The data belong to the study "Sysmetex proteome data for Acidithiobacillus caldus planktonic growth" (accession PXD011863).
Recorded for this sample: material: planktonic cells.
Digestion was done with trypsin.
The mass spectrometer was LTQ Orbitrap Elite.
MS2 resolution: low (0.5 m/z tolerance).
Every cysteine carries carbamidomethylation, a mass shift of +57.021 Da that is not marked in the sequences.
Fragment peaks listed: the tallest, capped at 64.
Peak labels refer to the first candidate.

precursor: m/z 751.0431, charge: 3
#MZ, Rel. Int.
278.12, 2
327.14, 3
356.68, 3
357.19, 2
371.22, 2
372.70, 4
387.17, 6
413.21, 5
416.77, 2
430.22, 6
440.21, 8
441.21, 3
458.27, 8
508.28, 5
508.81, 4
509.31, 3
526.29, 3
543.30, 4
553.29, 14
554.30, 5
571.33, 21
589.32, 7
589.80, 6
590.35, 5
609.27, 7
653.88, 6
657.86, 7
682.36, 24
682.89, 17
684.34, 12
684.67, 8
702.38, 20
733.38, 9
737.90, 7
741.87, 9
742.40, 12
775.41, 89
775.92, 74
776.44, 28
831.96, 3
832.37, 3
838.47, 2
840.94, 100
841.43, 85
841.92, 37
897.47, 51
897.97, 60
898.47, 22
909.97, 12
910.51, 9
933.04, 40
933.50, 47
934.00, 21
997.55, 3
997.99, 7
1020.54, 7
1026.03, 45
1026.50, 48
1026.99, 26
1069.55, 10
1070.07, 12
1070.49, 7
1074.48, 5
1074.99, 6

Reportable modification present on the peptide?
None to report.

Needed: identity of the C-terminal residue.
The residue is arginine (R).

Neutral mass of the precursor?
The value is 2250.107 Da, the product of (m/z − 1.00728) and 3.

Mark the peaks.
- 589.80: y10 2+
- 653.88: y11 2+
- 682.36: y12 2+
- 775.41: y14 2+
- 840.94: y15 2+
- 897.47: y16 2+
- 933.04: y17 2+
- 1026.03: y19 2+
- 684.67: y19 3+
- 1069.55: y20 2+
- 387.17: b4
- 458.27: b5
- 571.33: b6
- 702.38: b7
- 440.21: b5-H2O
- 553.29: b6-H2O
- 441.21: b5-H2O M+1
- 554.30: b6-H2O M+1

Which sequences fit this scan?
LSGEALMGEGQYGVDRSVVQR, 99%

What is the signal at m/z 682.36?
The signal at m/z 682.36 corresponds to y12 2+, namely the last 12 residues (GQYGVDRSVVQR), charge 2+.

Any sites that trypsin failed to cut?
Missed sites: 1, after R16.

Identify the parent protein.
Uridylate kinase (pyrH, A0A1E7Z0Q3), residues 14 to 34.